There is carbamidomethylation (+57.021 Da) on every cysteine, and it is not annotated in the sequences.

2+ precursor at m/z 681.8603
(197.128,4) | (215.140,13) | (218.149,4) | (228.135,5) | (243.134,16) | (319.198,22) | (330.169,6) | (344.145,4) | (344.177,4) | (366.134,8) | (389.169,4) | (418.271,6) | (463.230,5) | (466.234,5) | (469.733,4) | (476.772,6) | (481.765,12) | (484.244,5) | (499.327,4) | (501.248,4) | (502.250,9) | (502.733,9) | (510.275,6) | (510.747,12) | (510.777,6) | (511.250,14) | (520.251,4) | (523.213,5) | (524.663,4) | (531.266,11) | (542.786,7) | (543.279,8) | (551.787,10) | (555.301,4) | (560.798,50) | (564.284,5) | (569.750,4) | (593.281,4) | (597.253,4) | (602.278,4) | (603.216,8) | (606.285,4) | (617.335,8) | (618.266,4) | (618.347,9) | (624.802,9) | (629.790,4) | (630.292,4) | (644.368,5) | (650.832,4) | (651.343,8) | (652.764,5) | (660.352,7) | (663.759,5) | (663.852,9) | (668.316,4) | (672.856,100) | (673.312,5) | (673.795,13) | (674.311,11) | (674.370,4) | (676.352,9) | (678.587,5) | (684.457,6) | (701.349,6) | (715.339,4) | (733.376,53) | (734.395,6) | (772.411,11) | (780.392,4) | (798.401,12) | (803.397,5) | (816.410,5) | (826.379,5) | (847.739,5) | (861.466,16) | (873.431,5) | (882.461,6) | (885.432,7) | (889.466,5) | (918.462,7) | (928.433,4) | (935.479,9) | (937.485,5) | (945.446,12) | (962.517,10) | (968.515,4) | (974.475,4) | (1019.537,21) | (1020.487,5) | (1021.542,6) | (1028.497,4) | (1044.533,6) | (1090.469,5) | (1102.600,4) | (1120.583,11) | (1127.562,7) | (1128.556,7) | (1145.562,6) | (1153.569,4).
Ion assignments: a2 = 215.140 | y2 = 218.149 | b2 = 243.134 | y3 = 319.198 | internal DEV = 344.145 | b3 = 344.177 | y4 = 418.271 | y9-17^2 = 466.234 | y10^2 = 510.275 | y10^2 13C = 510.777 | y11-18^2 = 551.787 | y11^2 = 560.798 | b11-18^2 = 564.284 | y12^2 = 617.335 | b6 = 644.368 | precursor-18^2 = 672.856 | y7-18 = 701.349 | b8-18 = 798.401 | b8 = 816.410 | b9-17 = 928.433 | b9 = 945.446 | y10 = 1019.537 | b10 = 1044.533 | y11 = 1120.583 | b11-18 = 1127.562 | b11-17 = 1128.556 | b11 = 1145.562
Best candidate: EITATKGDEVTAK (confidence 0.99)
Modified residues: none; Formula: C57H99N15O23; Mass error: +1.6 ppm; Share of listed intensity explained: 42%; Bond coverage: 8 of 12; Cleavage: one end was not made by the enzyme

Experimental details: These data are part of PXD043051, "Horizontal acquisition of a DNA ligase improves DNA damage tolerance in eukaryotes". Material from Adineta vaga was analysed. Conditions of this sample: material: whole animal soluble protein extract. Digestion enzyme: trypsin. Instrument used: timsTOF Pro.